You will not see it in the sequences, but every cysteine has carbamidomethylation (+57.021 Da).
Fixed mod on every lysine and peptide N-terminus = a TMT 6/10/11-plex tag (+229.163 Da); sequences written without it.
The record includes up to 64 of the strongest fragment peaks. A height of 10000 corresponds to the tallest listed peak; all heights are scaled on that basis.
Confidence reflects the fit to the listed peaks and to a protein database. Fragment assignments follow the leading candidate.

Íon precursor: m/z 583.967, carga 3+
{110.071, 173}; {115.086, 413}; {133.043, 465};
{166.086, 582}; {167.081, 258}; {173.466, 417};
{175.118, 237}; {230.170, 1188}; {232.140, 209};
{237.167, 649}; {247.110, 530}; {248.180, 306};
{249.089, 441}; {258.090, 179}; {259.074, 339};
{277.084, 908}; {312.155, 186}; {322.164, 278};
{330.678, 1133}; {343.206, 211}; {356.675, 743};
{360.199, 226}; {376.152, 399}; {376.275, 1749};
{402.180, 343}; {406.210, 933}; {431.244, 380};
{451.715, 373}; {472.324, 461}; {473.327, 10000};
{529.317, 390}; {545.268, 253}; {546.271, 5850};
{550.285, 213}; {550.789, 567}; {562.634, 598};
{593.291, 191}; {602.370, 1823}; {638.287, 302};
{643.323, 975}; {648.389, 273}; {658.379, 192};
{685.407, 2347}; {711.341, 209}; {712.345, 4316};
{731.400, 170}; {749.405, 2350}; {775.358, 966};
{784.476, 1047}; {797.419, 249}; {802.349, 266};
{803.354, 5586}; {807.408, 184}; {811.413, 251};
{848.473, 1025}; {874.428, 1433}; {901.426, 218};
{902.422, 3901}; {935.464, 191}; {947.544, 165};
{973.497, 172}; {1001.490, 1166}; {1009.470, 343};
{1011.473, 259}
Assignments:
m/z 133.043: Imm-C(cam)
m/z 230.170: whole tag
m/z 237.167: y2^2
m/z 247.110: int. VM(+15.99)
m/z 249.089: int. M(+15.99)E-CO
m/z 258.090: int. PC
m/z 259.074: int. M(+15.99)E-H2O
m/z 277.084: int. M(+15.99)E
m/z 376.152: int. VM(+15.99)E
m/z 376.275: y1
m/z 431.244: b2
m/z 473.327: y2
m/z 546.271: b3
m/z 562.634: prec-CH4SO^3
m/z 602.370: y3
m/z 643.323: b4
m/z 685.407: y4-CH4SO
m/z 731.400: y4-H2O
m/z 749.405: y4
m/z 775.358: a5
m/z 784.476: y5-CH4SO
m/z 803.354: b5
m/z 848.473: y5
m/z 874.428: a6
m/z 902.422: b6
m/z 947.544: y6
m/z 973.497: a7
m/z 1001.490: b7
Match: SNDPCVVM(+15.99)EPK (0.99)
Calculated monoisotopic mass: 1748.8843 Da
Bond coverage: 9 of 10
Neutral mass: 1748.879 Da

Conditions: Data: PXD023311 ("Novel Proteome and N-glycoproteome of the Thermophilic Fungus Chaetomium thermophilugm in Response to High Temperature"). The material is from Thermochaetoides thermophila. Proteins were cut into peptides with trypsin. Fragmentation was carried out by HCD, with Q Exactive Plus as the instrument.